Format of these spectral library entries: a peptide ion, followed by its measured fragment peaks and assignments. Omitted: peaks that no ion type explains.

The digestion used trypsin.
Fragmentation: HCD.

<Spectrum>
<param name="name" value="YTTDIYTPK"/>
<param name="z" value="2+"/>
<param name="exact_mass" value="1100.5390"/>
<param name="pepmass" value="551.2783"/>
<data>
<p moz="129.102" height="12" ann="y1-H2O"/>
<p moz="130.086" height="5" ann="y1-NH3"/>
<p moz="136.076" height="100" ann="Y immonium"/>
<p moz="147.113" height="8" ann="y1"/>
<p moz="226.156" height="4" ann="y2-H2O"/>
<p moz="237.123" height="22" ann="a2"/>
<p moz="244.166" height="21" ann="y2"/>
<p moz="247.108" height="4" ann="b2-H2O"/>
<p moz="265.119" height="7" ann="b2"/>
<p moz="345.215" height="6" ann="y3"/>
<p moz="837.435" height="17" ann="y7"/>
<p moz="938.480" height="9" ann="y8"/>
</data>
</Spectrum>
Posterior probability: 99%

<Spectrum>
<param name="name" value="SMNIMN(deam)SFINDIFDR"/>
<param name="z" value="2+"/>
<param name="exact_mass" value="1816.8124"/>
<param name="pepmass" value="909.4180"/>
<data>
<p moz="175.119" height="45" ann="y1"/>
<p moz="191.086" height="29" ann="a2"/>
<p moz="200.140" height="35" ann="internal-NI-CO"/>
<p moz="219.080" height="36" ann="b2"/>
<p moz="228.135" height="13" ann="internal-NI"/>
<p moz="229.120" height="10" ann="internal-DI"/>
<p moz="263.104" height="9" ann="internal-FD"/>
<p moz="333.123" height="80" ann="b3"/>
<p moz="418.213" height="25" ann="a4"/>
<p moz="437.219" height="12" ann="y3"/>
<p moz="446.211" height="24" ann="b4"/>
<p moz="550.299" height="28" ann="y4"/>
<p moz="779.367" height="17" ann="y6"/>
<p moz="892.447" height="12" ann="y7"/>
<p moz="1039.521" height="23" ann="y8"/>
<p moz="1126.567" height="34" ann="y9"/>
<p moz="1224.564" height="10" ann="y10-NH3"/>
<p moz="1241.582" height="100" ann="y10"/>
<p moz="1372.626" height="82" ann="y11"/>
<p moz="1485.691" height="11" ann="y12"/>
</data>
</Spectrum>
Posterior probability: 95%